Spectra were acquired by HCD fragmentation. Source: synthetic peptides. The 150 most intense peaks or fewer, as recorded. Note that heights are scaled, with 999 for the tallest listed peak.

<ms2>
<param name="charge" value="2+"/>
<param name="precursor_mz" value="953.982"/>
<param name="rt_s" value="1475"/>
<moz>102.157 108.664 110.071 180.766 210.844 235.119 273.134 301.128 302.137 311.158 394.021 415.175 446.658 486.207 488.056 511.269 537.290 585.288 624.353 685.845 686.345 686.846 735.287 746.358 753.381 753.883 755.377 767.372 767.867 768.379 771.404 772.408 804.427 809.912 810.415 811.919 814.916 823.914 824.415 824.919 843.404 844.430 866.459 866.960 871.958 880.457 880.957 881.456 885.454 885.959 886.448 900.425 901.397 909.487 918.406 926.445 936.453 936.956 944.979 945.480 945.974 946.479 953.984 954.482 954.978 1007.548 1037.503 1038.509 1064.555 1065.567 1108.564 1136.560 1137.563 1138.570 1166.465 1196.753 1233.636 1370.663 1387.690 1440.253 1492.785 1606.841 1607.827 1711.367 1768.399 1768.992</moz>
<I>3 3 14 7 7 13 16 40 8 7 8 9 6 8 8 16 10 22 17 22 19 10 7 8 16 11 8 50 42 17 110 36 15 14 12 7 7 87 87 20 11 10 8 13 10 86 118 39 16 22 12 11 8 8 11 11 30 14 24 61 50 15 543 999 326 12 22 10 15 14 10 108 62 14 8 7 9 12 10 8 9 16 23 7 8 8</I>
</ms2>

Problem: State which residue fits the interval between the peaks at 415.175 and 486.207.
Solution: The spacing of 71.032 matches alanine (A), whose residue mass is 71.037.

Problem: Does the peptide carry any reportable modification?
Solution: The answer is no.

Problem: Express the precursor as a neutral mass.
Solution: With 1.00728 as the proton mass, (m/z − 1.00728) × 2 = 1905.949 Da.

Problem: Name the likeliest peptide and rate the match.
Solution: HYNATQKGHVPHYLLE [0.99]

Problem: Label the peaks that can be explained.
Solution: 110.071 is imm. H, 235.119 is int(PH), 273.134 is a2, 301.128 is b2, 415.175 is b3, 486.207 is b4, 511.269 is int(PHYL), 537.290 is y4, 624.353 is int(PHYLL), 685.845 is b12++, 686.345 is b12++ 13C, 686.846 is b12++ 13C2, 753.381 is y6-H2O, 767.372 is b13++, 767.867 is b13++ 13C, 771.404 is y6, 772.408 is y6 13C, 814.916 is b14-H2O++, 823.914 is b14++, 824.415 is b14++ 13C, 824.919 is b14++ 13C2, 843.404 is b7, 871.958 is b15-NH3++, 880.457 is b15++, 880.957 is b15++ 13C, 881.456 is b15++ 13C2, 885.454 is y15++, 885.959 is y15++ 13C, 900.425 is b8, 944.979 is p-H2O++, 945.480 is p-NH3++, 945.974 is p-NH3++ 13C, 946.479 is p-NH3++ 13C2, 953.984 is p++, 954.482 is p++ 13C, 954.978 is p++ 13C2, 1007.548 is y8, 1037.503 is b9, 1038.509 is b9 13C, 1064.555 is y9, 1065.567 is y9 13C, 1108.564 is a10, 1136.560 is b10, 1137.563 is b10 13C, 1138.570 is b10 13C2, 1233.636 is b11, 1370.663 is b12, 1492.785 is y13, 1606.841 is y14

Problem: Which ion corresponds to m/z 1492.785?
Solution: The peak at m/z 1492.785 belongs to y13, i.e. the last 13 residues (ATQKGHVPHYLLE), charge 1+.

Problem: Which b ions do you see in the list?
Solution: b2, b3, b4, b7, b8, b9, b10, b11, b12, b13, b14 and b15.

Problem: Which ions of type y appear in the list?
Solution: y4, y6, y8, y9, y13, y14 and y15.